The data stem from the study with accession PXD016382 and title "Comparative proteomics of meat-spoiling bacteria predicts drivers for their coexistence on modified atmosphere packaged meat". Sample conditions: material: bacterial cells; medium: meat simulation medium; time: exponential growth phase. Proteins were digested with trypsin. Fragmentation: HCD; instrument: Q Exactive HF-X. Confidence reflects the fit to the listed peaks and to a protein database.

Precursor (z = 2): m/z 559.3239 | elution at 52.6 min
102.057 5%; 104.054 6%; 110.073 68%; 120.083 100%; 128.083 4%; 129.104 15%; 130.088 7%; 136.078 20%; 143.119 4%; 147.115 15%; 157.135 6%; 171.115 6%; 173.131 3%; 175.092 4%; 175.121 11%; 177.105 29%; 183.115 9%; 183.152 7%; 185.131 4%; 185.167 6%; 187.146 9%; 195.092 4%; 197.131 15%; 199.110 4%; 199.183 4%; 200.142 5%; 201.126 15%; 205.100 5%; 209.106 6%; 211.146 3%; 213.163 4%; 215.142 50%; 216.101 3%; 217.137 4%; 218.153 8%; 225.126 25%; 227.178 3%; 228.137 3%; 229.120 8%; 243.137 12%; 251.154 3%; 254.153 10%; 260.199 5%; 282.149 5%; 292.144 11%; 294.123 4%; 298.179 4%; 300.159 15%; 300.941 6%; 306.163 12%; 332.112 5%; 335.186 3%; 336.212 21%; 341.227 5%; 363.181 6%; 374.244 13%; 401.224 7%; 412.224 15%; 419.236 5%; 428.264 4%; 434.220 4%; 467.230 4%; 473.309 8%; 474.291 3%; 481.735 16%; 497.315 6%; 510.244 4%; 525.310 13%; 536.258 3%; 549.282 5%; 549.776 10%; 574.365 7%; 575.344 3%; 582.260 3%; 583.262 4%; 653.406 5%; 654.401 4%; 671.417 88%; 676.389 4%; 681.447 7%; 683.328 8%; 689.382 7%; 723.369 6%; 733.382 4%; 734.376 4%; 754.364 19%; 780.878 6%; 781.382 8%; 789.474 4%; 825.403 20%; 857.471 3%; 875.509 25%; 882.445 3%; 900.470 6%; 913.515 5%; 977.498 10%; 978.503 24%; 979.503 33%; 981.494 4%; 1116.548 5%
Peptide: ELGFPTVNIK
Match probability: 0.99
Other possibilities: -
Chemical formula: C52H84N12O15 | Monoisotopic mass: 1116.6179 Da | Error: +13.7 ppm | Share of listed intensity explained: 42% | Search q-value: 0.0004 | Residues the ladder does not order: E1-L2
Peak annotations: y(1) at 147.115, y(2) at 260.199, y(3) at 374.244, y(4) at 473.309, y(5) at 574.365, y(6) at 671.417, y(6)++ at 336.212, y(8) at 875.509, b(2) at 243.137, b(3) at 300.159, y(1)-H2O at 129.104, y(1)-NH3 at 130.088, y(6)-H2O at 653.406, b(2)-H2O at 225.126, b(3)-H2O at 282.149, a(1) at 102.057, a(2) at 215.142, int(PTV) at 298.179, int(PTVN) at 412.224, int(PTVNI) at 525.310, imm F at 120.083